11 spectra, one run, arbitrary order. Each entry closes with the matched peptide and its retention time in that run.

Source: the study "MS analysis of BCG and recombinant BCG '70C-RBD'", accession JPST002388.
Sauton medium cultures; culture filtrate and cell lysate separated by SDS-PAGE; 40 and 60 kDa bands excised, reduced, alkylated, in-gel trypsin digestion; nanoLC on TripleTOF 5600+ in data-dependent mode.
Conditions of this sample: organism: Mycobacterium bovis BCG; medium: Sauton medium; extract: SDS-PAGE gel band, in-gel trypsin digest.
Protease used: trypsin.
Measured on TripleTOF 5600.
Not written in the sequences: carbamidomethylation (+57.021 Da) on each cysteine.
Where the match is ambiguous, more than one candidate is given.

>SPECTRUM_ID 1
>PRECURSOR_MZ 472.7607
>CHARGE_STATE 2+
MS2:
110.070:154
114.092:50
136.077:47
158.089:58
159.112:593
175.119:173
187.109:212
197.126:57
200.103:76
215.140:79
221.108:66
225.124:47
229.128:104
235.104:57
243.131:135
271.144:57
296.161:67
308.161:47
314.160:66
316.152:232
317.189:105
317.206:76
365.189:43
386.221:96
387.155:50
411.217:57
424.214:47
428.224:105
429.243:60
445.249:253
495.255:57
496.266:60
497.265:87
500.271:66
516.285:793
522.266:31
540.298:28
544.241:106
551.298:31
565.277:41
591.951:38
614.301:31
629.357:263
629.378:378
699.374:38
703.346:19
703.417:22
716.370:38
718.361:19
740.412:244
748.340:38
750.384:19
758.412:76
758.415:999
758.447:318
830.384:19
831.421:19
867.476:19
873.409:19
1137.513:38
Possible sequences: {"SVELAQAAR": "high, 99%"}
Peak assignments: y7 at 758.415, y5 at 516.285, a2 at 159.112, y6 at 629.378, y4 at 445.249, y7-H2O at 740.412, b3 at 316.152, b2 at 187.109, y1 at 175.119, int(EL) at 243.131, y3 at 317.189, y4-NH3 at 428.224, y2-NH3 at 229.128, int(EL-CO) at 215.140, int(AQ) at 200.103, b5 at 500.271, b4 at 429.243, y1-NH3 at 158.089, b4-H2O at 411.217, int(AQA) at 271.144, int(EL-H2O) at 225.124, b7 at 699.374
tR = 13.7 min

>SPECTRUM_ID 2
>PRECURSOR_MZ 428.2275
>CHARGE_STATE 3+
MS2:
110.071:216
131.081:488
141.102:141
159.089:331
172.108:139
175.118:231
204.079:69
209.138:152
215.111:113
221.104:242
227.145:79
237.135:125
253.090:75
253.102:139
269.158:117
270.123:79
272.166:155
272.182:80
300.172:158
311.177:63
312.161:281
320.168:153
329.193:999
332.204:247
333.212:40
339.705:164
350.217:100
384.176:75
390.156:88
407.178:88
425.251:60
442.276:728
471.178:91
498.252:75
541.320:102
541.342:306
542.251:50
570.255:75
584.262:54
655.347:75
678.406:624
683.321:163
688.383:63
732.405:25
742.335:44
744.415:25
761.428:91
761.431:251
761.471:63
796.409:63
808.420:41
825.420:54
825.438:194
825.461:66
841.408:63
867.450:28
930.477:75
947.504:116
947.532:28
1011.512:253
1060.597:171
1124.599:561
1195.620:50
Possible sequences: {"SALWM[+15.9949]HVIPGR": "high, 99%"}
Peak assignments: y3 at 329.193, y4 at 442.276, y6 at 678.406, y9 at 1124.599, a2 at 131.081, y5 at 541.342, y3-NH3 at 312.161, y8 at 1011.512, y7-CH4SO at 761.431, y1 at 175.118, immonium H at 110.071, y7 at 825.438, y9-CH4SO at 1060.597, y6++ at 339.705, int(LW) at 300.172, b3 at 272.166, int(HV-CO) at 209.138, int(HV) at 237.135, y2-NH3 at 215.111, int(HVI) at 350.217, int(WM[+15.9949]H) at 471.178, int(WM[+15.9949]HV) at 570.255, y3-H2O at 311.177, b7 at 841.408, y4-NH3 at 425.251, int(LWM[+15.9949]H) at 584.262, y10 at 1195.620, b6 at 742.335, y7-NH3 at 808.420
tR = 19.6 min

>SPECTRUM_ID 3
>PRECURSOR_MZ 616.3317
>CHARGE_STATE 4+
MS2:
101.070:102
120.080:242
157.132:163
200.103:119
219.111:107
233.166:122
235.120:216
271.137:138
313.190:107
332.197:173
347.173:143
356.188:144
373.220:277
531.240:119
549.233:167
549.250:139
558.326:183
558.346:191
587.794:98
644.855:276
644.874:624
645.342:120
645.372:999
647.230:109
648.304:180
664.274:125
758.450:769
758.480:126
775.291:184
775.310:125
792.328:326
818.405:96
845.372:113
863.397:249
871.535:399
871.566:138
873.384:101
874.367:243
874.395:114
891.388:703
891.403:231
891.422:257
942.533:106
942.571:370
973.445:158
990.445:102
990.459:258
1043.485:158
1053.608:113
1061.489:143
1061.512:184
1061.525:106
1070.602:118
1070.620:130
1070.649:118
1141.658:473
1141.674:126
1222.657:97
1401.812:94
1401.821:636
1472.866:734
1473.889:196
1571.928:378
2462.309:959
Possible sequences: {"QDPHGEAGVVAIFAQALLSGKPTR": "high, 99%"}
Peak assignments: y6 at 645.372, parent at 2462.309, y7 at 758.450, y14 at 1472.866, b9 at 891.388, y13 at 1401.821, y12++ at 644.874, y8 at 871.535, y15 at 1571.928, y9 at 942.571, b8 at 792.328, y3 at 373.220, b10 at 990.459, a9 at 863.397, b9-NH3 at 874.367, immonium F at 120.080, int(PH) at 235.120, y14 13C at 1473.889, b11 at 1061.512, y5 at 558.326, int(AIF) at 332.197, b10-NH3 at 973.445, b11-H2O at 1043.485, y3-NH3 at 356.188, int(FAQ) at 347.173, int(AQA) at 271.137, y10 at 1070.620, y11 at 1141.674, b6 at 664.274, b8-NH3 at 775.310, b11++ at 531.240, int(AQ) at 200.103, y10-NH3 at 1053.608, b6-NH3 at 647.230, int(FA) at 219.111, int(QAL) at 313.190, a1 at 101.070, b9-H2O at 873.384, b12++ at 587.794
tR = 26.0 min

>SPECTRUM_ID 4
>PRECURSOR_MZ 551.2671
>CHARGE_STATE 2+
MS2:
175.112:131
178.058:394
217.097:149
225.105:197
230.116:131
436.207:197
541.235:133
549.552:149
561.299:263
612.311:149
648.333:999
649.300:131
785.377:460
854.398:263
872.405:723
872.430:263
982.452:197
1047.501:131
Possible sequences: {"TQSHSGSLER": "high, 99%"}
Peak assignments: y6 at 648.333, y7 at 785.377, y5 at 561.299, y8-H2O at 854.398, y8 at 872.430, b4-H2O at 436.207, y9-H2O at 982.452, b5 at 541.235, y1 at 175.112, b2 at 230.116
tR = 8.6 min

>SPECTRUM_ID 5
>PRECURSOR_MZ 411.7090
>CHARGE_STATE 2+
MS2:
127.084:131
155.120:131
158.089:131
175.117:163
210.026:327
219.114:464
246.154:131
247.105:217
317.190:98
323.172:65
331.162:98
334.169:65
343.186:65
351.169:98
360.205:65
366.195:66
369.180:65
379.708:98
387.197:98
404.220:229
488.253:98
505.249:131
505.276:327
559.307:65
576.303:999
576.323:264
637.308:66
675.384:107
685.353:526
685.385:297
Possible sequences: {"M[+15.9949]VATSAAR": "high, 99%"}
Peak assignments: y6 at 576.303, a2 at 219.114, y5 at 505.276, y4 at 404.220, b2 at 247.105, y1 at 175.117, y1-NH3 at 158.089, y2 at 246.154, y7 at 675.384, y3 at 317.190, int(ATSA) at 331.162, parent-CH4SO++ at 379.708, y4-NH3 at 387.197, y5-NH3 at 488.253
tR = 9.0 min

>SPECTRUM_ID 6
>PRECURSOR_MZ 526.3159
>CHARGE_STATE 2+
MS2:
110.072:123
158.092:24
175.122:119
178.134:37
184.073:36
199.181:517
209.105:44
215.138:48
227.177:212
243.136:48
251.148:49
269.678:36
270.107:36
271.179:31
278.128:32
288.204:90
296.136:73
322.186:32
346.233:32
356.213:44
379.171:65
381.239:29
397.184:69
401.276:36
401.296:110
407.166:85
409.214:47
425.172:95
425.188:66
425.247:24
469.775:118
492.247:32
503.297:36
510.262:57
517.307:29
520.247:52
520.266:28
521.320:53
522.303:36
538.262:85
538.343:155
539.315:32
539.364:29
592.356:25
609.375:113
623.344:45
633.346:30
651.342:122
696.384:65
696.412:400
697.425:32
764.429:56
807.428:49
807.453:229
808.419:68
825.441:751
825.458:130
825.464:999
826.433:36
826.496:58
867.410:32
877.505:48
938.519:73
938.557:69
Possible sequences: {"LIESAHLIR": "high, 99%"}
Peak assignments: a2 at 199.181, y6 at 696.412, y7-H2O at 807.453, b2 at 227.177, y4 at 538.343, y7 at 825.458, immonium H at 110.072, b6 at 651.342, y1 at 175.122, y8++ at 469.775, y5 at 609.375, y3 at 401.296, int(ESAH) at 425.172, y2 at 288.204, int(SAH) at 296.136, y8 at 938.557, y7-NH3 at 808.419, b7 at 764.429, y4-NH3 at 521.320, int(HL) at 251.148, int(IE-CO) at 215.138, b8 at 877.505, int(IE) at 243.136, int(SAHL) at 409.214, a6 at 623.344, b3 at 356.213, int(AH) at 209.105, y4++ at 269.678, int(SAH-H2O) at 278.128, int(AHL) at 322.186, y6 13C at 697.425, y2-NH3 at 271.179, b6-H2O at 633.346, parent-H2O++ at 517.307, y5-NH3 at 592.356, y1-NH3 at 158.092, b4-H2O at 425.247
tR = 15.6 min

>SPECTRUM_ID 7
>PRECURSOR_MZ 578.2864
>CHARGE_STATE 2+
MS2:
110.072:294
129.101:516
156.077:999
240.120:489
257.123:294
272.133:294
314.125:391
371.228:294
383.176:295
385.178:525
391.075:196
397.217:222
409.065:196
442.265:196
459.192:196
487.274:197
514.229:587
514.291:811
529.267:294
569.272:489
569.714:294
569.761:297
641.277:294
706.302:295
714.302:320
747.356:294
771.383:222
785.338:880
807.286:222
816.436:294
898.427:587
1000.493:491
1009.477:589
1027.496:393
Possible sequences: {"KELAEAEAGTH": "high, 99%"}
Peak assignments: y1 at 156.077, y8 at 785.338, y5 at 514.229, y9 at 898.427, y4 at 385.178, b10 at 1000.493, parent-H2O++ at 569.272, y7 at 714.302, parent-NH3++ at 569.761, immonium H at 110.072, y2 at 257.123, b3 at 371.228, b7 at 771.383, b4 at 442.265
tR = 11.1 min

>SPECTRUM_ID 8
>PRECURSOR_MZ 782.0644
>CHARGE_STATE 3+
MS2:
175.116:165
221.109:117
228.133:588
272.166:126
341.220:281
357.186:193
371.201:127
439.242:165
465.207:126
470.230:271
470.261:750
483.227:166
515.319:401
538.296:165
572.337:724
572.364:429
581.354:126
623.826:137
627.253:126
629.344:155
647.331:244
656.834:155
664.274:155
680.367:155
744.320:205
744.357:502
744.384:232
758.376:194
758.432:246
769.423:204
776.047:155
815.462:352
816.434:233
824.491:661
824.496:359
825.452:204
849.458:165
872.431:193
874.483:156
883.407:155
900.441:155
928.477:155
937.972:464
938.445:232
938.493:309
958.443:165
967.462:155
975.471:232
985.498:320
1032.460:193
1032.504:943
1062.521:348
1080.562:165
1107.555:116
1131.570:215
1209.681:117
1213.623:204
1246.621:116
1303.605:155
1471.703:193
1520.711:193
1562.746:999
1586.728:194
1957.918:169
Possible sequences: {"LNLEPGM[+15.9949]TLLDVGCGWGGALVR": "high, 99%"}
Peak assignments: y10 at 1032.504, b4 at 470.261, b2 at 228.133, y18++ at 937.972, y6 at 572.364, y5 at 515.319, y8 at 815.462, b9 at 985.498, b3 at 341.220, y7 at 758.432, y9 at 975.471, y11 at 1131.570, b11 at 1213.623, b15 at 1586.728, b8 at 872.431, b19 at 1957.918, y1 at 175.116, y9-NH3 at 958.443, b10-H2O at 1080.562, b9-H2O at 967.462, y13++ at 680.367, parent-H2O+++ at 776.047, y12++ at 623.826, y7-NH3++ at 371.201, y21-NH3++ at 1107.555, y12 at 1246.621
tR = 25.9 min

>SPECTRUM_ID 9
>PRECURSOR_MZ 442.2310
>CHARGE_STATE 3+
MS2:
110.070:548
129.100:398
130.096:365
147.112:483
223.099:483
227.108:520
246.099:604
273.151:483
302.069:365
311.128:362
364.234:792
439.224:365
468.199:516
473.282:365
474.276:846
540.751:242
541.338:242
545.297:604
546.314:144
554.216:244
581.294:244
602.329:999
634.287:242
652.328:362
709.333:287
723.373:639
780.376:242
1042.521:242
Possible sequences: {"IIHCGAAGAGQAAK": "high, 99%"}
Peak assignments: y7 at 602.329, y5 at 474.276, b3 at 364.234, b7 at 723.373, y6 at 545.297, immonium H at 110.070, int(IHCG) at 468.199, y1 at 147.112, y6++ at 273.151, y1-H2O at 129.100, b6 at 652.328, b5 at 581.294, b8 at 780.376
tR = 10.8 min

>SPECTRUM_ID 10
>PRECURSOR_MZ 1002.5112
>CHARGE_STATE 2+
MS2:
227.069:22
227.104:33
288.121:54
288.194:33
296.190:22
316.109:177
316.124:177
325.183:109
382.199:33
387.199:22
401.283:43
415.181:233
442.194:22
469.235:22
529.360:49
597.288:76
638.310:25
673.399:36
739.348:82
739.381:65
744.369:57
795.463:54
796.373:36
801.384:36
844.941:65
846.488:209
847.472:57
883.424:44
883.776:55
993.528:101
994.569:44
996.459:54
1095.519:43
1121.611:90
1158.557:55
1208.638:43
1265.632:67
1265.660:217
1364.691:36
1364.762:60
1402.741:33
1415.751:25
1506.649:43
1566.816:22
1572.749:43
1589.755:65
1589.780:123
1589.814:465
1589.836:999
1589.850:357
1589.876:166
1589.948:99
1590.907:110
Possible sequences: {"[+42.0106]-SDAVPQVGSQFGPYQLLR": "high, 99%"}
Peak assignments: y14 at 1589.850, b4 at 415.181, y11 at 1265.660, y7 at 846.488, b3 at 316.109, int(VPQ) at 325.183, y8 at 993.528, y9 at 1121.611, b7 at 739.348, int(PQVGSQ) at 597.288, y15++ at 844.941, y12 at 1364.762, b11 at 1158.557, a3 at 288.121, y4 at 529.360, b9 at 883.424, y3 at 401.283, y10 at 1208.638, b8 at 796.373, y2 at 288.194, b2-H2O at 227.069, int(PQVGS) at 469.235
tR = 25.4 min

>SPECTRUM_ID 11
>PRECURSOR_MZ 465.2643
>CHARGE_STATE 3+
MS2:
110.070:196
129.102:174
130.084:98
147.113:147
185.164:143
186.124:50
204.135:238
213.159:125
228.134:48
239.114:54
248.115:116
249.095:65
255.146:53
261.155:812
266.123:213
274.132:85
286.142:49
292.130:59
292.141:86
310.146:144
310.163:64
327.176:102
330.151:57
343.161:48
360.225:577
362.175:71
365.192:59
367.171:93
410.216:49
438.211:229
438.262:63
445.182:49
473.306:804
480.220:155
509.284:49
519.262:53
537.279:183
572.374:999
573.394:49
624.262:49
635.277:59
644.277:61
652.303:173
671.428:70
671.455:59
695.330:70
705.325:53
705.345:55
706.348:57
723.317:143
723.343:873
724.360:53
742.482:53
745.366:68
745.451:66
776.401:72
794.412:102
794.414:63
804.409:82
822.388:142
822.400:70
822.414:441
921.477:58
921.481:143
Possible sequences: {"ATHQVDAVVLVGGK": "high, 99%"}
Peak assignments: y6 at 572.374, b7 at 723.343, y3 at 261.155, y5 at 473.306, y4 at 360.225, b8 at 822.414, y2 at 204.135, b4 at 438.211, int(HQ) at 266.123, immonium H at 110.070, b5 at 537.279, y1-H2O at 129.102, b6 at 652.303, int(HQVD) at 480.220, y1 at 147.113, int(VL-CO) at 185.164, b9 at 921.481, int(VL) at 213.159, y1-NH3 at 130.084, int(THQ) at 367.171, b3-H2O at 292.141, b8-H2O at 804.409, b7++ at 362.175, a8 at 794.414, int(HQV) at 365.192, b6-NH3 at 635.277, y7 at 671.455, int(TH) at 239.114, b7-H2O at 705.325, y8 at 742.482, b5-H2O at 519.262, y2-H2O at 186.124, a4 at 410.216, int(VDA) at 286.142, a5 at 509.284, int(QV) at 228.134, int(QVD) at 343.161
tR = 16.2 min